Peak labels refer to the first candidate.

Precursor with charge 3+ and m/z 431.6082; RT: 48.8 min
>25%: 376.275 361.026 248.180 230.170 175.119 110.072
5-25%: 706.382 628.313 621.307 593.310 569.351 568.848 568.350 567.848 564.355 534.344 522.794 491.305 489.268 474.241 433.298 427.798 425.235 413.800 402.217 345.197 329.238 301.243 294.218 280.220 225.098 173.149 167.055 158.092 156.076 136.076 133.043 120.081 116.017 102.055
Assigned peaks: 136.076 -> imm Y | 158.092 -> y1-NH3+ | 175.119 -> y1+ | 230.170 -> cleaved tag | 294.218 -> b1++ | 427.798 -> b4++ | 706.382 -> y6+
Ranking:
- (tmt)-K(tmt)PGIYTR | 90%
Modified residues: a TMT 6/10/11-plex tag on the N-terminus and a TMT 6/10/11-plex tag on K1
Chemical formula: C54[13C]8H103N13[15N]2O14
Neutral mass: 1291.803 Da
Residues the ladder does not order: P2-I4, Y5-T6

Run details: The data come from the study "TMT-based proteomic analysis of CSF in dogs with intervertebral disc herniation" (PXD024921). The origin of the sample is Canis lupus familiaris. Conditions of this sample: material: cerebrospinal fluid; multiplexed groups: intervertebral disc herniation and healthy control, with pooled internal standard. The proteins had been digested by trypsin. Analysis was carried out on Q Exactive Plus.